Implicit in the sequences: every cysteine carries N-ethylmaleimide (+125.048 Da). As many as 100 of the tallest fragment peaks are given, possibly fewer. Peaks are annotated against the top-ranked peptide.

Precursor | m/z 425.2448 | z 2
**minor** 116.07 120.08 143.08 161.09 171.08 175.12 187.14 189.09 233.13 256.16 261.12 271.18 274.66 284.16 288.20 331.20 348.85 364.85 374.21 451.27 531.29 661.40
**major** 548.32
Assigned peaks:
548.32 y4
274.66 y4²⁺
661.40 y5
284.16 b3-H2O
189.09 b2
171.08 b2-H2O
161.09 a2
451.27 y3
175.12 y1
531.29 y4-NH3
261.12 internal PY
331.20 y5²⁺
233.13 internal PY-CO
271.18 y2-NH3
288.20 y2
374.21 internal IPY
Call: STIPYIR, probability 99%
Mods: none; Error: -0.7 ppm; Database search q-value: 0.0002; Order not fixed by the main ion series: S1-T2

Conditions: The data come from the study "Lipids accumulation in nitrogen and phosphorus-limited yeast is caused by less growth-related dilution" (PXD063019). Organisms in this study: Yarrowia lipolytica and Rhodotorula toruloides. Recorded for this sample: strain: IFO0880; material: cells; method: label-free data-dependent acquisition, Orbitrap Fusion Lumos. Enzyme: trypsin. Fragmented using HCD.